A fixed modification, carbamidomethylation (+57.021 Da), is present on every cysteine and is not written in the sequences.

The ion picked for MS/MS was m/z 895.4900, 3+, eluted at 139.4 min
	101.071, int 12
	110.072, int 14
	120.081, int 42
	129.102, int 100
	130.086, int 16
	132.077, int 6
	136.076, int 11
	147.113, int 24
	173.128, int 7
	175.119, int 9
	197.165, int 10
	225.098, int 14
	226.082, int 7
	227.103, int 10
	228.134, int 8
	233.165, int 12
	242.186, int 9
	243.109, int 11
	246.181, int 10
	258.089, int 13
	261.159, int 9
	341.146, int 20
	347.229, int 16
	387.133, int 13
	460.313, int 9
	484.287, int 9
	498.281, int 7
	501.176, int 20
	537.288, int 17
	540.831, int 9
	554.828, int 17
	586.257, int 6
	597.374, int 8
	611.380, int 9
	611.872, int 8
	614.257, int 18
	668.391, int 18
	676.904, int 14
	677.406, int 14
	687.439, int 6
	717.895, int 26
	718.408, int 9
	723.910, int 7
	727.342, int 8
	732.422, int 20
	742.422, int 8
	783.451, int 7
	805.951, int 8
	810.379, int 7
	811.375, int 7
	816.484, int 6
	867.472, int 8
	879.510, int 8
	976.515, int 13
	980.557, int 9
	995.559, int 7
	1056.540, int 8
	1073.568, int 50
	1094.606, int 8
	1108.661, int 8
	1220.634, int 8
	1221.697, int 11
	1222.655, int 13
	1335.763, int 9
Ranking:
#1 KLSQERPGVLLNQFPCENLLTVK picked at isotope +1 (prob. 90%)
Mods: only the fixed ones | Monoisotopic mass: 2682.4527 Da | Matched intensity: 62% | Backbone bonds with an ion: 14 of 22 | Source protein: Tubulin--tyrosine ligase-like protein 12 (TTLL12, Q14166) | Measured neutral mass: 2683.448 Da (M+1 peak)
Peak annotations: {"y1-H2O": 129.10, "y9": 1073.57, "imm. F": 120.08, "y1": 147.11, "internal PCEN": 501.18, "b13²⁺": 732.42, "internal PCENL": 614.26, "b12²⁺": 668.39, "b10²⁺": 554.83, "y9²⁺": 537.29, "y3": 347.23, "y1-NH3": 130.09, "internal PCE": 387.13, "internal PC": 258.09, "y8": 976.52, "imm. Q": 101.07, "internal NQ": 243.11, "y2": 246.18, "y4": 460.31, "b12": 1335.76, "b2": 242.19, "internal PCENLL": 727.34, "y9-NH3": 1056.54, "y10": 1220.63, "b6": 742.42, "internal LN": 228.13, "b14²⁺": 805.95, "b13-NH3²⁺": 723.91, "b9": 995.56, "b9²⁺": 498.28, "y6": 687.44, "y7": 816.48}

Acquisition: The specimen is from Homo sapiens. Experimental condition: strain: ZR-75-1; material: cultured breast cancer cells; health: breast carcinoma cell line; method: label-free LC-MS/MS, Q Exactive. Protease used: trypsin. Fragment ions were generated by HCD.